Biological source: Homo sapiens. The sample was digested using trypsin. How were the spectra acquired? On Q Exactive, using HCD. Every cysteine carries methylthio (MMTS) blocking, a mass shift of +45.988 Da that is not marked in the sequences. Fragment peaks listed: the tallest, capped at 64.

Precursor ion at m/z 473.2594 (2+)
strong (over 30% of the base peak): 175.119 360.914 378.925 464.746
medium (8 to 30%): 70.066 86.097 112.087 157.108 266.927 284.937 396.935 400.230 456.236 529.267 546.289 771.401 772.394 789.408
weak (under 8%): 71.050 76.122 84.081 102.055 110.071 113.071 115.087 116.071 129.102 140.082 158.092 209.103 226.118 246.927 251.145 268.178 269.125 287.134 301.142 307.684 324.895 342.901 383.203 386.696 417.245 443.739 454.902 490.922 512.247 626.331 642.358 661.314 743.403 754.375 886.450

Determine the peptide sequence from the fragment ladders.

The precursor, m/z 473.2594 with charge state 2+, has neutral mass 944.504 Da.

y series (read from the C-terminus; start 19.018, water plus a proton):
y1 175.119: +156.101 = R
y3 417.245: +242.126 = maybe E + L/I, or K + N; order not shown
y4 546.289: +129.044 = E
y5 661.314: +115.025 = D
y6 789.408: +128.094 = K
Remaining mass between the last y ion and MH+: 156.10 = R

b series, N-terminal residue first, counted from a proton (1.007):
b? 400.230: +399.223 = a gap, not read here
b? 529.267: +129.037 = E
b? 642.358: +113.091 = L/I
b? 771.401: +129.043 = E
From the last b ion to the whole peptide (MH+ - H2O): 156.10 = R

The peptide that matches is RKDEIER, with a calculated mass of 944.504 Da. These steps cannot tell L from I.

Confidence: 0.99
Annotated peaks:
| m/z | ion |
|---|---|
| 84.081 | immonium K-17 |
| 86.097 | immonium L/I |
| 102.055 | immonium E |
| 112.087 | immonium R-17 |
| 157.108 | y1-18 |
| 158.092 | y1-17 |
| 175.119 | y1 |
| 268.178 | b2-17 |
| 287.134 | y2-17 |
| 383.203 | b3-17 |
| 386.696 | y6-17^2+ |
| 400.230 | b3 |
| 417.245 | y3 |
| 464.746 | p-17^2+ |
| 512.247 | b4-17 |
| 529.267 | b4 |
| 546.289 | y4 |
| 642.358 | b5 |
| 661.314 | y5 |
| 743.403 | a6 |
| 754.375 | b6-17 |
| 771.401 | b6 |
| 789.408 | y6 |